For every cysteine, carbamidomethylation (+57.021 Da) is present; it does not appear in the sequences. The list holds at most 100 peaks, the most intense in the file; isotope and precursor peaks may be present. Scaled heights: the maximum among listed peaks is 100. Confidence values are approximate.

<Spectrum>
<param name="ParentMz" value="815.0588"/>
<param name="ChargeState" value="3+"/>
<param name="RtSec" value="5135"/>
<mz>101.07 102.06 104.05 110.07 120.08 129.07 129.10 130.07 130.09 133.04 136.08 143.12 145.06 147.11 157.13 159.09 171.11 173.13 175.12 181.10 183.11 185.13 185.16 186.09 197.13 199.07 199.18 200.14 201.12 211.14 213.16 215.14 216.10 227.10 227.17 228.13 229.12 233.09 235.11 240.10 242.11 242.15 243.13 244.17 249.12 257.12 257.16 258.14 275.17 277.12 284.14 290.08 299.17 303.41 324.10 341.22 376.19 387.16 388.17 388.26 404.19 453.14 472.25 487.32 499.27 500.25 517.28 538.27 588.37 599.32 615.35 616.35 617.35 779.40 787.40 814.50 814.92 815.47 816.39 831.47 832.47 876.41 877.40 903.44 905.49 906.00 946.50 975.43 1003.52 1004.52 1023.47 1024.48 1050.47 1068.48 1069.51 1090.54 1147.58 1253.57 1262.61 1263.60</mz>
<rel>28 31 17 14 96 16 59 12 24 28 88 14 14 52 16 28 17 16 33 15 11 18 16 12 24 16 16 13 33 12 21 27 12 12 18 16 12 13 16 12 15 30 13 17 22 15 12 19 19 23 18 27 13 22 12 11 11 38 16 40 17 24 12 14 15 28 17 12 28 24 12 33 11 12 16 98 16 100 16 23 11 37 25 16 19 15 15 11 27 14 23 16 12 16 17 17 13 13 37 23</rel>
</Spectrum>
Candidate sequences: {"QQFLVYCEIDGSGN[Deamidated]GWTVLQK": "99%"}
Bond coverage: 17 of 20
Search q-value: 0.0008
Source protein: Fibrinogen gamma chain (Fgg, Q8VCM7)
Order taken from the database: C7-E8, G15-W16
Peak identities:
  101.07 a1+
  102.06 immonium E
  120.08 immonium F
  129.10 y1-H2O+
  130.09 y1-NH3+
  133.04 immonium C(cam)
  136.08 immonium Y
  145.06 internal GS
  147.11 y1+
  159.09 immonium W
  173.13 internal TV-CO
  183.11 internal TV-H2O
  185.16 internal LV-CO
  201.12 internal TV
  213.16 internal LV
  215.14 internal EI-CO
  229.12 internal ID
  240.10 b2-NH3+
  242.15 internal LQ
  243.13 internal EI
  244.17 y4++
  257.12 b2+
  257.16 y2-H2O+
  258.14 y2-NH3+
  275.17 y2+
  290.08 internal CE
  324.10 internal YC
  341.22 internal VLQ
  387.16 b3-NH3+
  388.17 b3-NH3+ isotope
  388.26 y3+
  404.19 b3+
  453.14 internal YCE
  487.32 y4+
  499.27 b4-H2O+
  500.25 b4-NH3+
  517.28 b4+
  588.37 y5+
  599.32 b5-NH3+
  616.35 b5+
  617.35 b5+ isotope
  779.40 b6+
  831.47 y7+
  832.47 y7+ isotope
  946.50 y8+
  1003.52 y9+
  1004.52 y9+ isotope
  1050.47 b8-H2O+
  1068.48 b8+
  1090.54 y10+
  1147.58 y11+
  1262.61 y12+

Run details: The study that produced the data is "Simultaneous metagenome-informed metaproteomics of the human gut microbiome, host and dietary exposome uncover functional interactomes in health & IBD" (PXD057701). Species in the dataset: Homo sapiens and Mus musculus. The protease used was trypsin. How were the ions fragmented? By HCD.